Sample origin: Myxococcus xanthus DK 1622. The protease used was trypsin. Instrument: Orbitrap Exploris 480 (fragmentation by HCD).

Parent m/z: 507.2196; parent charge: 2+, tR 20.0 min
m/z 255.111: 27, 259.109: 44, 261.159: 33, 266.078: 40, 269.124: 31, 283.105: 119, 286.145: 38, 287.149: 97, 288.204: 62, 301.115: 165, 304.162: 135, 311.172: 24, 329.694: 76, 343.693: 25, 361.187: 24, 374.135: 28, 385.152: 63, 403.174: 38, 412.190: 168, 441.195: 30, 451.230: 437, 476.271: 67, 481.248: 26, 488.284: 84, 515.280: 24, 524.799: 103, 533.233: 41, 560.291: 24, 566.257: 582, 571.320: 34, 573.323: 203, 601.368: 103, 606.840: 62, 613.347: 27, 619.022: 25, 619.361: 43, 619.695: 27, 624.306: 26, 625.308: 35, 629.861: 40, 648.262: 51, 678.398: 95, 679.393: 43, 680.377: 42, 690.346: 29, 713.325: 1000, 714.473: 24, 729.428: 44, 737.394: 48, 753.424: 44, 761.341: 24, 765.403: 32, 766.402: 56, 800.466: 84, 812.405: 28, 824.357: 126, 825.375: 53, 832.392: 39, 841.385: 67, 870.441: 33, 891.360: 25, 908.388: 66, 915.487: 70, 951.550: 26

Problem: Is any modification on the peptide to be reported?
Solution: Nope.

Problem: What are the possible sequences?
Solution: DGQFDFER
Chance of being right: 0.99
Lower-ranked matches: none

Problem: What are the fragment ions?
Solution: 713.33 (y5+), 566.26 (y4+), 451.23 (y3+), 412.19 (y6-H2O++), 301.12 (b3+), 304.16 (y2+), 824.36 (y6-NH3+), 283.11 (b3-H2O+), 841.39 (y6+), 441.20 (y7-NH3++)